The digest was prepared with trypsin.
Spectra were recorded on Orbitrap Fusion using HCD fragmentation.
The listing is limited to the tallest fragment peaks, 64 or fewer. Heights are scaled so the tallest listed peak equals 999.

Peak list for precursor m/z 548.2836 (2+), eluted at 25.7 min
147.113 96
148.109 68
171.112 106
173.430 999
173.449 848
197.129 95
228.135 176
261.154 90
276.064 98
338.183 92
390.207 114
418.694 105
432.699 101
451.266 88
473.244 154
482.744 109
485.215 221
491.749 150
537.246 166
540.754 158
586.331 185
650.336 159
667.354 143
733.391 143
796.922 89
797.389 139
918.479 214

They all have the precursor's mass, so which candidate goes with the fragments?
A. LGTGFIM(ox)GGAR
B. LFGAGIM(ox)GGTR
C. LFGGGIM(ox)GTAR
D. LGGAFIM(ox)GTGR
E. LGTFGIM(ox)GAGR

(D)

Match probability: 99%
What each peak is:
  918.479 y(10)-CH4SO
  586.331 y(6)-CH4SO
  228.135 b(3)
  537.246 y(5)
  650.336 y(6)
  473.244 y(5)-CH4SO
  491.749 y(10)++
  797.389 y(7)
  390.207 y(4)
  482.744 y(10)-H2O++
  171.112 b(2)